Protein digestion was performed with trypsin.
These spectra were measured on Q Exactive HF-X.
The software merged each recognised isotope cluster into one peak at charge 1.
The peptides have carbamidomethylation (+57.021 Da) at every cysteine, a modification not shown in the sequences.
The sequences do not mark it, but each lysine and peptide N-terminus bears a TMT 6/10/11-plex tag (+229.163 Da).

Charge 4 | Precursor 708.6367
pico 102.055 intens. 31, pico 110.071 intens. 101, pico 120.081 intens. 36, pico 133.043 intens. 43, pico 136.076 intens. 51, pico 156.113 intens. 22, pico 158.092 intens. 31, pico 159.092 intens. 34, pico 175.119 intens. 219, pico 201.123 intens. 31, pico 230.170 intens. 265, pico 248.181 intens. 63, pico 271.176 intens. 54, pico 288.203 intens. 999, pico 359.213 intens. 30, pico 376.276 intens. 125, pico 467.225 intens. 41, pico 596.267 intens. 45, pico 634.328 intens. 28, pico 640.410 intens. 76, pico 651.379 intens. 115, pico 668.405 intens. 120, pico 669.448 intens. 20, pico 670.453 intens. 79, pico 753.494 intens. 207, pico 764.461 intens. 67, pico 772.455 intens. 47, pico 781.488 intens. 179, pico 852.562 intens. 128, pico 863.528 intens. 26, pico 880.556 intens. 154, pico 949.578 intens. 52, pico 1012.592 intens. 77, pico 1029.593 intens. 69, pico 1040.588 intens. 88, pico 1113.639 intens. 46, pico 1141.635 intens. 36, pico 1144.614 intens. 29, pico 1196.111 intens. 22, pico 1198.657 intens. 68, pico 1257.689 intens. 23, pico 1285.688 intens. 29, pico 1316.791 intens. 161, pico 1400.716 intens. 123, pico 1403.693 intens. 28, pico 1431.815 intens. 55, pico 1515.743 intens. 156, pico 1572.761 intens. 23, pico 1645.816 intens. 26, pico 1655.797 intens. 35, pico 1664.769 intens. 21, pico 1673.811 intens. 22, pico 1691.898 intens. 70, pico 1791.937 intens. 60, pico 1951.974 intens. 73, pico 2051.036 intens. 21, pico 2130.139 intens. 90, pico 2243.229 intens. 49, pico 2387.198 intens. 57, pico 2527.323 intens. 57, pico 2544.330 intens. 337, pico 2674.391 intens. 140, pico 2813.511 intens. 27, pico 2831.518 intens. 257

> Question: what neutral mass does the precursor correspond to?
Result 2830.518 Da; calc: (m/z − 1.00728) × 4.

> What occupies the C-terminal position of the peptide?
That is arginine (R).

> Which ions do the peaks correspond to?
y2 (288.203), b19 (2544.330), tag ion (230.170), precursor (2831.518), y1 (175.119), a5 (753.494), b5 (781.488), y9 (1316.791), b12 (1515.743), b6 (880.556), a6 (852.562), b11 (1400.716), b4 (668.405), b4-NH3 (651.379), b16 (2130.139), b7 (1040.588), a7 (1012.592), a4 (640.410), y15 (1951.974), b9 (1198.657), b5-NH3 (764.461), y14 (1791.937), b19-NH3 (2527.323), y10 (1431.815), y2-NH3 (271.176), b17 (2243.229), int KLWD (772.455), a8 (1113.639), immonium C(cam) (133.043), b8 (1141.635), b14-H2O (1655.797), immonium W (159.092), int TV (201.123), y1-NH3 (158.092), b10 (1285.688), a14 (1645.816), b6-NH3 (863.528), a10 (1257.689), b13 (1572.761), b14 (1673.811), y16 (2051.036)

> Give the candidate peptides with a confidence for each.
RGPQLVCTGSDDGTVKLWDIR (99%)